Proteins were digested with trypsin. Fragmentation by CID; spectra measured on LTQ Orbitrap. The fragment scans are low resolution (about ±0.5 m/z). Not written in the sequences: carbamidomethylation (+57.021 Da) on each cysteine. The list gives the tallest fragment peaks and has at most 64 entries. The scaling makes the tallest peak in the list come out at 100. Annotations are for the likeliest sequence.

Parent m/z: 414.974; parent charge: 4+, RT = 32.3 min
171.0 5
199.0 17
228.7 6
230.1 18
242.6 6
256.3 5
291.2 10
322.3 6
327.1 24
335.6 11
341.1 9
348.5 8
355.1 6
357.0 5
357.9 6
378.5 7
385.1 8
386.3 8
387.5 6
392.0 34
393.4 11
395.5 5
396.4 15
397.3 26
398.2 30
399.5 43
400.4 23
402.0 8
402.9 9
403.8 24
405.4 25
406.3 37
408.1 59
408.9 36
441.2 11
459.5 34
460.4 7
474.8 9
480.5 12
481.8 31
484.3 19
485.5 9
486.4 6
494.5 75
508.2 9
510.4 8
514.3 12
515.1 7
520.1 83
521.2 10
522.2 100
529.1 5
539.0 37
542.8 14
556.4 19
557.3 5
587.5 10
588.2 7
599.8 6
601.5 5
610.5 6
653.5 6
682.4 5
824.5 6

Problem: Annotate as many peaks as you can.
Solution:
- y4, 459.5
- y8++, 474.8
- y9++ +A, 510.4
- y10++ +G, 539.0
- y11++ +P, 587.5
- y11+++, 392.0
- y13+++ +RL, 481.8
- y14+++ +D, 520.1
- b4, 484.3
- b5++ +P, 291.2
- b7++ +GA, 355.1
- b8 +D, 824.5
- b9++ +Y, 494.5
- b10++ +P, 542.8
- b11++ +N, 599.8
- y4-H2O, 441.2
- b8-H2O++, 403.8
- y4 M+1, 460.4

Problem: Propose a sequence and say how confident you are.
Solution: VDRLPGADYPNPSKK
Assignment confidence: secure
Lower-ranked matches: -

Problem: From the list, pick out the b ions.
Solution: b4, b5, b7, b8, b9, b10 and b11.

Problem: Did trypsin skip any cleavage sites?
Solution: 2 in total, after R3 and K14.

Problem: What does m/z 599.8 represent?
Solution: Peak m/z 599.8 -> b11++: the first 11 residues (VDRLPGADYPN), charge 2+.